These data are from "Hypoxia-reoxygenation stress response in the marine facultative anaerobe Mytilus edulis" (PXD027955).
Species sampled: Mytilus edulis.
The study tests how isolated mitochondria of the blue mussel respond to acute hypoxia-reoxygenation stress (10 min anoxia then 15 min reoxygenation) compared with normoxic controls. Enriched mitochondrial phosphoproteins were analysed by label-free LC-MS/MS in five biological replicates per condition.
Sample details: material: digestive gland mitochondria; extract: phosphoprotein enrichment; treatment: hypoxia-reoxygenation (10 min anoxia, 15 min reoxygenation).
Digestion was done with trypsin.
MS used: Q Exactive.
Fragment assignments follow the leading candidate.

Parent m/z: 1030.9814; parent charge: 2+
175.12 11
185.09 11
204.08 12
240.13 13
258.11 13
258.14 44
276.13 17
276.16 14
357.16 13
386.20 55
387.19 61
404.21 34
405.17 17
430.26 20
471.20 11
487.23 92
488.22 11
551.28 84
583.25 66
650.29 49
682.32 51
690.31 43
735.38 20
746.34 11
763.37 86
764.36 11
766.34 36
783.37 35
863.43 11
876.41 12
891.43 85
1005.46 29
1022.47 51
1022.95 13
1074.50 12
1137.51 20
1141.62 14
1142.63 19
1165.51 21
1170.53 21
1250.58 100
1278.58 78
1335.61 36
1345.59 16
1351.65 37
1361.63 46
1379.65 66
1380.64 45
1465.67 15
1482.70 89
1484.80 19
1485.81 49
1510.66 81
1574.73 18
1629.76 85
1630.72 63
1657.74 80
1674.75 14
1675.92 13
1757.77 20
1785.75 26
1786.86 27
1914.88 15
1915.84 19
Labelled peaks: 258.11 int QE | 258.14 y2-H2O | 276.13 int FQ | 276.16 y2 | 386.20 y3-H2O | 387.19 y3-NH3 | 404.21 y3 | 405.17 int FQE | 487.23 b4 | 551.28 y4 | 583.25 b9++ | 650.29 b5 | 682.32 y5 | 690.31 b11++ | 735.38 a6 | 746.34 b6-NH3 | 763.37 b6 | 766.34 y6-NH3 | 783.37 y6 | 891.43 b7 | 1005.46 b8 | 1022.47 parent-NH3++ | 1137.51 a9 | 1165.51 b9 | 1170.53 y9 | 1250.58 a10 | 1278.58 b10 | 1351.65 a11 | 1361.63 b11-H2O | 1379.65 b11 | 1510.66 b12 | 1574.73 y12 | 1657.74 b13 | 1914.88 b15
Proposed sequence: SRQDYIQNC(+57.02)ITMFQEK
Match probability: 99%
Modified residues: carbamidomethylation on C9 | Error: +1.3 ppm | Bonds covered: 12 of 15 | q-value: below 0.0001 | Measured neutral mass: 2059.948 Da